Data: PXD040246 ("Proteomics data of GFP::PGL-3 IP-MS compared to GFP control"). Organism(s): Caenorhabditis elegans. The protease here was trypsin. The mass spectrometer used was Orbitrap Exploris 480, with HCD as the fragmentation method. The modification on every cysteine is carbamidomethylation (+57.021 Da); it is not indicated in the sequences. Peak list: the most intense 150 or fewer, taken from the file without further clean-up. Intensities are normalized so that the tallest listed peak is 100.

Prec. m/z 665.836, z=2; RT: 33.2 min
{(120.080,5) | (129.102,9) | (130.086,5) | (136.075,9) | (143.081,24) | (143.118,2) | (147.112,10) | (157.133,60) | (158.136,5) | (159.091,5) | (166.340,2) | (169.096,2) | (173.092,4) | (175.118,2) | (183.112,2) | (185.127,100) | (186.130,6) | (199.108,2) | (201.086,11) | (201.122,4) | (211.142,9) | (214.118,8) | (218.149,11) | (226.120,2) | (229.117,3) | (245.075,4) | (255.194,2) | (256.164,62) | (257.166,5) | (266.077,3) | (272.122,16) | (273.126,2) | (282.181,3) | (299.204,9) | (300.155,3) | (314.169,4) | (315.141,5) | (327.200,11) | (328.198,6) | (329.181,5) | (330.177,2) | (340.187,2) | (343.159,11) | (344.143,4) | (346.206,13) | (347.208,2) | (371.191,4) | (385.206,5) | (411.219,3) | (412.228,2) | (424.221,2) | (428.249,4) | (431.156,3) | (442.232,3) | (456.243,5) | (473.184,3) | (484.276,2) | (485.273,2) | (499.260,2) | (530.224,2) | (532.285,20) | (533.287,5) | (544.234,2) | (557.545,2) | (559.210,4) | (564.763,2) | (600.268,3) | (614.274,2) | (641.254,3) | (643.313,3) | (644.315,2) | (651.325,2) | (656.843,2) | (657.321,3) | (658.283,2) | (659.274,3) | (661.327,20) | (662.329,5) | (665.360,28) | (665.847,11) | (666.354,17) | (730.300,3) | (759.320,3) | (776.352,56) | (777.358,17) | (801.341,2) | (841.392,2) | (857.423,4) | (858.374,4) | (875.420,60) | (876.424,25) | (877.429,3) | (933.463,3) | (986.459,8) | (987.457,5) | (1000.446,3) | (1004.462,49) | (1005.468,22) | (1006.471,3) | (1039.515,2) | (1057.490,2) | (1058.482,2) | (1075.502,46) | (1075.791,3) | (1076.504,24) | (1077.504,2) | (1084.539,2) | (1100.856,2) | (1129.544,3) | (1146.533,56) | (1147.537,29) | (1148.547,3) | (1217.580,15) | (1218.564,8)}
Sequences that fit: {"LAAAEVDEWQAK": "99%"}
Mods: none
Chemical formula: C59H91N15O20
Species: Caenorhabditis elegans
Measured neutral mass: 1329.657 Da
Stretches of unproven order: none
Annotated peaks:
ion	m/z
b2	185.127
b3	256.164
y7	875.420
a2	157.133
y10	1146.533
y6	776.352
y8	1004.462
y9	1075.502
y10 M+1	1147.537
y7 M+1	876.424
y9 M+1	1076.504
int AA	143.081
y8 M+1	1005.468
y5	661.327
y4	532.285
y6 M+1	777.358
int AAE	272.122
y11	1217.580
y3	346.206
b4	327.200
int AAAE	343.159
int AE	201.086
y2	218.149
y1	147.112
y1-H2O	129.102
a4	299.204
int AAA	214.118
y8-H2O	986.459
y3-H2O	328.198
b2 M+1	186.130
y3-NH3	329.181
imm. W	159.091
b5	456.243
y5 M+1	662.329
y4 M+1	533.287
a2 M+1	158.136
y8-H2O M+1	987.457
y1-NH3	130.086
int WQ	315.141
b3 M+1	257.166
int AE-CO	173.092
int DE	245.075
int EVD	344.143
y2-NH3	201.122
int DEWQ	559.210
int AAEV	371.191
a5	428.249
int EVDE	473.184
y8 M+2	1006.471
y6-NH3	759.320
int AEV	300.155
precursor-NH3(2+)	657.321
y7 M+2	877.429
y5-H2O	643.313
int DEW	431.156
int EV	229.117
y10 M+2	1148.547
y9 M+2	1077.504
y9-NH3	1058.482
y5-H2O M+1	644.315
y3 M+1	347.208
y9-H2O	1057.490
int AAE M+1	273.126
y10-H2O(2+)	564.763
int VDEW	530.224